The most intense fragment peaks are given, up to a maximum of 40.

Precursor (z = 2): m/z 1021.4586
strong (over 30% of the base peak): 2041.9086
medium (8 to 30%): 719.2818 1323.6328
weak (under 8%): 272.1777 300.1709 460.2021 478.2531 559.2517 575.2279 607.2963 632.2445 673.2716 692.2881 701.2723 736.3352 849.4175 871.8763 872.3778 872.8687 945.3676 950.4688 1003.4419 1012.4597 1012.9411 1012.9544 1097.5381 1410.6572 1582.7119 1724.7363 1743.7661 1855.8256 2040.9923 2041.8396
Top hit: WIC[+57.0215]DGSPEFTLEETTEK
Reliability: very high, 99%
Modifications: carbamidomethylation on C3 | Precursor error: +2.0 ppm | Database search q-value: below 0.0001 | Protein's organism: Chryseobacterium nematophagum | Observed mass: 2040.903 Da
Matched peaks:
2041.9086	precursor
719.2818	b6
1323.6328	y11
575.2279	b4
701.2723	b6-H2O
736.3352	y6
1012.9544	precursor-H2O++ M+1
849.4175	y7
460.2021	b3
950.4688	y8
1724.7363	y15-H2O
871.8763	y15++
1097.5381	y9
1012.9411	precursor-NH3++
272.1777	a2
478.2531	y4
300.1709	b2
632.2445	b5
1012.4597	precursor-H2O++
607.2963	y5
1410.6572	y12
1855.8256	y16
1582.7119	y14
945.3676	b8

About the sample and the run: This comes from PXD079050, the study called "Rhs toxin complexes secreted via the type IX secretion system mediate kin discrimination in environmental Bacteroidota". The biological material was derived from Chryseobacterium nematophagum. Sample conditions: material: culture supernatant (secreted proteins); genotype: wild type; time: overnight culture; extract: TCA precipitation. Digested with trypsin. The spectra were recorded on timsTOF HT.